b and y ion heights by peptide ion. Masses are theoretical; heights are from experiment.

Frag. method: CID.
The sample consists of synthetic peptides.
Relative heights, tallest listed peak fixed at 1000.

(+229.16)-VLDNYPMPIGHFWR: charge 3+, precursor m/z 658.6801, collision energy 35
#1 (323.166,20) (y4++)
#2 (329.239,30) (b1)
#3 (351.677,40) (y5++)
#4 (361.198,30) (y2)
#5 (408.219,30) (y6++)
#6 (442.323,30) (b2)
#7 (456.746,510) (y7++)
#8 (508.267,60) (y3)
#9 (522.266,20) (y8++)
#10 (557.350,150) (b3)
#11 (570.792,430) (y9++)
#12 (645.326,70) (y4)
#13 (671.393,470) (b4)
#14 (702.347,280) (y5)
#15 (709.345,90) (y11++)
#16 (733.887,70) (b11++)
#17 (807.421,80) (b12++)
#18 (815.431,80) (y6)
#19 (834.456,1000) (b5)
#20 (900.461,40) (b13++)
#21 (912.484,1000) (y7)
#22 (1043.524,100) (y8)
#23 (1062.549,280) (b7)
#24 (1140.577,170) (y9)

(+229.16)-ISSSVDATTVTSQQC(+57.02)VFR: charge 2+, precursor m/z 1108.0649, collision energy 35
#1 (343.254,90) (b1)
#2 (421.256,30) (y3)
#3 (430.286,70) (b2)
#4 (517.318,80) (b3)
#5 (581.286,40) (y4)
#6 (604.350,160) (b4)
#7 (699.346,10) (y12++)
#8 (703.419,110) (b5)
#9 (709.345,60) (y5)
#10 (818.446,1000) (b6)
#11 (837.404,70) (y6)
#12 (889.483,180) (b7)
#13 (924.436,150) (y7)
#14 (936.941,40) (y17++)
#15 (990.531,160) (b8)
#16 (1025.483,370) (y8)
#17 (1091.578,240) (b9)
#18 (1124.552,120) (y9)
#19 (1190.647,80) (b10)
#20 (1225.599,160) (y10)
#21 (1291.694,80) (b11)
#22 (1326.647,190) (y11)
#23 (1378.726,20) (b12)
#24 (1397.684,710) (y12)
#25 (1506.785,40) (b13)
#26 (1512.711,210) (y13)
#27 (1611.780,80) (y14)
#28 (1634.844,10) (b14)
#29 (1698.812,50) (y15)
#30 (1785.844,60) (y16)
#31 (1794.874,10) (b15)
#32 (1872.876,140) (y17)
#33 (1893.943,30) (b16)

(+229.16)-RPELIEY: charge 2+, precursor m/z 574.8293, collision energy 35
#1 (182.081,60) (y1)
#2 (311.124,20) (y2)
#3 (363.229,170) (b4++)
#4 (386.271,90) (b1)
#5 (419.771,380) (b5++)
#6 (424.208,20) (y3)
#7 (484.292,1000) (b6++)
#8 (612.367,50) (b3)
#9 (725.451,100) (b4)
#10 (763.387,50) (y6)
#11 (838.535,210) (b5)
#12 (967.577,120) (b6)

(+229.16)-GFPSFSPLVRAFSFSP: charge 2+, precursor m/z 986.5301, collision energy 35
#1 (287.192,73) (b1)
#2 (350.171,10) (y3)
#3 (434.260,365) (b2)
#4 (437.203,21) (y4)
#5 (455.743,10) (y8++)
#6 (512.285,10) (y9++)
#7 (531.313,52) (b3)
#8 (560.811,73) (y10++)
#9 (604.327,21) (y11++)
#10 (618.345,104) (b4)
#11 (655.309,31) (y6)
#12 (659.379,219) (b10++)
#13 (694.898,73) (b11++)
#14 (721.377,21) (y13++)
#15 (765.413,208) (b5)
#16 (768.432,229) (b12++)
#17 (769.904,62) (y14++)
#18 (811.410,271) (y7)
#19 (843.438,52) (y15++)
#20 (852.445,260) (b6)
#21 (885.482,698) (b14++)
#22 (910.478,94) (y8)
#23 (928.998,906) (b15++)
#24 (949.498,302) (b7)
#25 (1023.562,31) (y9)
#26 (1062.582,94) (b8)
#27 (1120.615,260) (y10)
#28 (1161.651,135) (b9)
#29 (1207.647,188) (y11)
#30 (1317.752,42) (b10)
#31 (1354.715,94) (y12)
#32 (1388.789,21) (b11)
#33 (1441.747,156) (y13)
#34 (1535.857,31) (b12)
#35 (1538.800,1000) (y14)
#36 (1622.889,42) (b13)
#37 (1685.869,83) (y15)
#38 (1769.958,31) (b14)

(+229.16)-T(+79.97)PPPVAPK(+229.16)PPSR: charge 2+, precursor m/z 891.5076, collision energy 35
#1 (411.184,310) (b1)
#2 (456.257,40) (y4)
#3 (589.366,30) (y9++)
#4 (637.893,20) (y10++)
#5 (686.419,400) (y11++)
#6 (801.411,20) (b5)
#7 (813.514,20) (y5)
#8 (872.448,30) (b6)
#9 (910.567,60) (y6)
#10 (981.604,40) (y7)
#11 (1177.725,20) (y9)
#12 (1274.778,20) (y10)
#13 (1326.759,30) (b8)
#14 (1371.831,1000) (y11)

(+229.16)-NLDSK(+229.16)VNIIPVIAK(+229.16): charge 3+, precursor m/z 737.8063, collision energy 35
#1 (344.213,19) (b1)
#2 (376.276,66) (y1)
#3 (378.763,19) (y5++)
#4 (447.313,104) (y2)
#5 (457.297,9) (b2)
#6 (508.811,47) (b5++)
#7 (558.345,85) (b6++)
#8 (560.397,113) (y3)
#9 (572.324,170) (b3)
#10 (615.366,387) (b7++)
#11 (659.465,47) (y4)
#12 (671.908,670) (b8++)
#13 (728.450,1000) (b9++)
#14 (756.518,943) (y5)
#15 (777.031,38) (y10++)
#16 (820.547,141) (y11++)
#17 (826.511,76) (b11++)
#18 (869.602,113) (y6)
#19 (878.061,28) (y12++)
#20 (883.053,57) (b12++)
#21 (918.572,38) (b13++)
#22 (934.603,19) (y13++)
#23 (982.686,28) (y7)
#24 (1096.729,28) (y8)
#25 (1342.809,19) (b8)
#26 (1455.894,38) (b9)

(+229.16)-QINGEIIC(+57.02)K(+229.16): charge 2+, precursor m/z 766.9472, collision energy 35
#1 (358.229,800) (b1)
#2 (376.276,520) (y1)
#3 (471.313,430) (b2)
#4 (474.773,30) (y6++)
#5 (536.306,950) (y2)
#6 (585.356,400) (b3)
#7 (588.336,10) (y8++)
#8 (642.377,200) (b4)
#9 (649.390,670) (y3)
#10 (762.474,100) (y4)
#11 (771.420,330) (b5)
#12 (884.504,570) (b6)
#13 (891.517,160) (y5)
#14 (948.539,520) (y6)
#15 (997.588,520) (b7)
#16 (1062.582,1000) (y7)
#17 (1157.619,270) (b8)
#18 (1175.666,910) (y8)

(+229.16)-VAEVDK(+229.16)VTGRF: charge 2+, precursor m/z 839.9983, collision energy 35
#1 (329.239,131) (b1)
#2 (379.209,24) (y3)
#3 (400.276,60) (b2)
#4 (468.795,202) (y6++)
#5 (480.257,36) (y4)
#6 (529.318,167) (b3)
#7 (550.839,24) (b6++)
#8 (575.843,95) (y8++)
#9 (579.325,36) (y5)
#10 (600.374,60) (b7++)
#11 (628.387,119) (b4)
#12 (640.364,24) (y9++)
#13 (650.897,36) (b8++)
#14 (675.883,119) (y10++)
#15 (679.408,36) (b9++)
#16 (743.414,1000) (b5)
#17 (757.459,631) (b10++)
#18 (936.583,1000) (y6)
#19 (1051.610,95) (y7)
#20 (1100.672,48) (b6)
#21 (1150.678,131) (y8)
#22 (1199.740,48) (b7)
#23 (1279.721,60) (y9)
#24 (1300.788,24) (b8)
#25 (1350.758,250) (y10)
#26 (1357.809,12) (b9)